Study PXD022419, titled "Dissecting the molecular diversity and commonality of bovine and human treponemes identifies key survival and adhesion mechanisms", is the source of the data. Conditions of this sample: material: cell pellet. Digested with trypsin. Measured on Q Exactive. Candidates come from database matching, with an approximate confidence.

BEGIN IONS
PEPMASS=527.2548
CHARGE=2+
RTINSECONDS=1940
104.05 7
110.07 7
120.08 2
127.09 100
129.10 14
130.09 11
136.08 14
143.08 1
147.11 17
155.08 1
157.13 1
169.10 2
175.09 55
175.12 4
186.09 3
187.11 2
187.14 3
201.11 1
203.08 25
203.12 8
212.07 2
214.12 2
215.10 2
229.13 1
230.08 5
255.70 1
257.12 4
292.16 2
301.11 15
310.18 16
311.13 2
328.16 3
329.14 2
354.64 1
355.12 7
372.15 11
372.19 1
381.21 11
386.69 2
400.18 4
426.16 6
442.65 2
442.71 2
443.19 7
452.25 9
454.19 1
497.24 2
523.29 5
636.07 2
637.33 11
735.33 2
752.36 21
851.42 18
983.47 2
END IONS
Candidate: AMVDNAAAYK (prob. 0.99)
Precursor error: -1.0 ppm | Bond coverage: 8 of 9 | Precursor neutral mass: 1052.495 Da
Marked peaks:
175.09,a2+
203.08,b2+
752.36,y7+
851.42,y8+
147.11,y1+
310.18,y2+
301.11,internal-DNA
129.10,y1-H2O+
136.08,imm. Y
381.21,y3+
130.09,y1-NH3+
372.15,internal-DNAA
637.33,y6+
452.25,y4+
104.05,imm. M
523.29,y5+
230.08,internal-DN
257.12,internal-NAA
400.18,internal-VDNA
186.09,internal-NA
328.16,internal-NAAA
329.14,internal-VDN
214.12,internal-AAA
215.10,internal-VD
187.11,internal-VD-CO
735.33,y7-NH3+
292.16,y2-H2O+
143.08,internal-AA